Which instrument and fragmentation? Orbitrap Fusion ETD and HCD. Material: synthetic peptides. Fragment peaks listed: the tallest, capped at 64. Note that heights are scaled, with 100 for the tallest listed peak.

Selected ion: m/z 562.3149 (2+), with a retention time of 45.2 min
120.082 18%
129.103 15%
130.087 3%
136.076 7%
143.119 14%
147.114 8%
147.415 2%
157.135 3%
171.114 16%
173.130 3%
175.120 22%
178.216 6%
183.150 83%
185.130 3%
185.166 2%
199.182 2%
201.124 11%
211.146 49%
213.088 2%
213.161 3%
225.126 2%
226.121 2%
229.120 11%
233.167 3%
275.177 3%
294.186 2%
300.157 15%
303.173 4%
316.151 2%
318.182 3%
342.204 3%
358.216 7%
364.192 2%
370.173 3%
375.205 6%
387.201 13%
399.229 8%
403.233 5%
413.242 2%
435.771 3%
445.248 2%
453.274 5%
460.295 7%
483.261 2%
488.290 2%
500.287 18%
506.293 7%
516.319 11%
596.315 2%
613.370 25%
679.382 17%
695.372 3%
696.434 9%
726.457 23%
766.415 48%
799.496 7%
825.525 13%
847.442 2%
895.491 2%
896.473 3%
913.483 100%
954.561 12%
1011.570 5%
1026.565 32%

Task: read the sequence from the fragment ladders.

Precursor at m/z 562.3149 and 2+, hence neutral mass 1122.615 Da.

We read the y series from the C-terminus, starting from water plus a proton (19.018):
y1 175.120: +156.102 = R
y3 403.233: +228.113 = a gap, perhaps D + L/I, or E + V, or M + P
y4 516.319: +113.086 = L/I
y5 679.382: +163.063 = Y
y6 766.415: +87.033 = S
y7 913.483: +147.068 = F
y8 1026.565: +113.082 = L/I
Step from the last y ion to MH+: 97.06 = P

b series, N-terminal residue first, counted from a proton (1.007):
b2 211.146: +210.139 = a gap, perhaps L/I + P
b3 358.216: +147.070 = F
b4 445.248: +87.032 = S

Reading, N- to C-terminus: PLFSYL<228.113>R (unresolved stretches are given as masses). Each L may be isoleucine.

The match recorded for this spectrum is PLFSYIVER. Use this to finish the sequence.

VE accounts for the 228.113 gap (calc. 228.111).
Calculated mass 1122.607 Da; observed 1122.615 Da.

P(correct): 99%
Ion assignments: {"y1+": 175.12, "y3+": 403.23, "y4+": 516.32, "y5+": 679.38, "y6+": 766.42, "y7+": 913.48, "y8+": 1026.57, "b2+": 211.15, "b3+": 358.22, "b4+": 445.25, "a2+": 183.15, "IV-CO internal": 185.17, "VE-CO internal": 201.12, "IV internal": 213.16, "VE internal": 229.12, "IVE internal": 342.20, "SYI internal": 364.19, "imm F": 120.08, "imm Y": 136.08}